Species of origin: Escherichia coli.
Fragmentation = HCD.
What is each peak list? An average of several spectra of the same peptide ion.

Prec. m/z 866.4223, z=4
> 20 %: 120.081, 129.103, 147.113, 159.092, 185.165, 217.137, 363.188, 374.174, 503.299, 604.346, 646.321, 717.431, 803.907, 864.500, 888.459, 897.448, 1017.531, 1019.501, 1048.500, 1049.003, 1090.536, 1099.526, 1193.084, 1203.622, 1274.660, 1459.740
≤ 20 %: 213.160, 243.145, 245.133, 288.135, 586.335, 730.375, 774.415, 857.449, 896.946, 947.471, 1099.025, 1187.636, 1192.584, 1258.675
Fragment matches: 147.113 is y1 +K | 363.188 is y3 +SE | 646.321 is y5 +PW | 774.415 is y6 +K | 888.459 is y7 +N | 1019.501 is y8 +M | 1090.536 is y9 +A | 1203.622 is y10 +I | 1274.660 is y11 +A | 1459.740 is y13 +NA | 730.375 is y13^2 | 803.907 is y14^2 +F | 896.946 is y15^2 +W | 947.471 is y16^2 +T | 1048.500 is y18^2 +SD | 1099.025 is y19^2 +T | 243.145 is b2 +KN | 503.299 is b4 +FI | 604.346 is b5 +T | 717.431 is b6 +L | 864.500 is b7 +F | 129.103 is y1-H2O | 586.335 is b5-H2O | 288.135 is TW internal | 120.081 is Imm-F | 159.092 is Imm-W | 897.448 is y15^2 isotope | 1049.003 is y18^2 isotope | 1099.526 is y19^2 isotope
Plausible peptides:
1) KNFITLFTGN(+0.98)ETSDTWFNAAIAMNKPWSEK (99%)
Calculated mass: 3461.6602 Da
Intensity explained: 77%
Backbone bonds with an ion: 20 of 29
Protein: RNA polymerase sigma factor RpoD (rpoD, P00579)
Taxon: Escherichia coli